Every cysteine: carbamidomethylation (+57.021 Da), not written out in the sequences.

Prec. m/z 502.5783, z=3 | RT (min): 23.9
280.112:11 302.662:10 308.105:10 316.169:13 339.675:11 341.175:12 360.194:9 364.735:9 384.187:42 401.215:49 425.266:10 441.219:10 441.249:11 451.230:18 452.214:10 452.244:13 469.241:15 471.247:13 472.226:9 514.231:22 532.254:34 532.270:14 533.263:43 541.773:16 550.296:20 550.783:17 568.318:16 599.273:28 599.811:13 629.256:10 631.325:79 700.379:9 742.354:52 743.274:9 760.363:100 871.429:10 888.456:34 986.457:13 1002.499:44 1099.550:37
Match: FCVPNKEVMPER
Match confidence: very high, 99%
Modified residues: only the fixed ones
Molecular formula: C65H104N18O19S2
Precursor mass error: -2.4 ppm
Source protein: S-ribosylhomocysteine lyase (luxS, Q8X902)
Species: Escherichia coli
Precursor neutral mass: 1504.713 Da
Order not fixed by the main ion series: F1-C2, P10-R12
Fragment matches: 401.215 (y3+ +PER); 532.254 (y4+ +M); 631.325 (y5+ +V); 316.169 (y5++); 760.363 (y6+ +E); 888.456 (y7+ +K); 1002.499 (y8+ +N); 1099.550 (y9+ +P); 599.811 (y10++ +V); 308.105 (b2+ +FC); 384.187 (y3-NH3+); 742.354 (y6-H2O+); 871.429 (y7-NH3+); 541.773 (y9-NH3++); 280.112 (a2+); 469.241 (int. PNKE)

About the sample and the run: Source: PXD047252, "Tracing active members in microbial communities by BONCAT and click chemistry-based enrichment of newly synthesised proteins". The study's record names Saccharomyces cerevisiae and Escherichia coli str. K-12 substr. W3110. Sample conditions: extract: newly synthesised protein eluate (amino acid-blocked streptavidin beads). enzyme=trypsin. Spectra from Bruker Daltonics timsTOF series.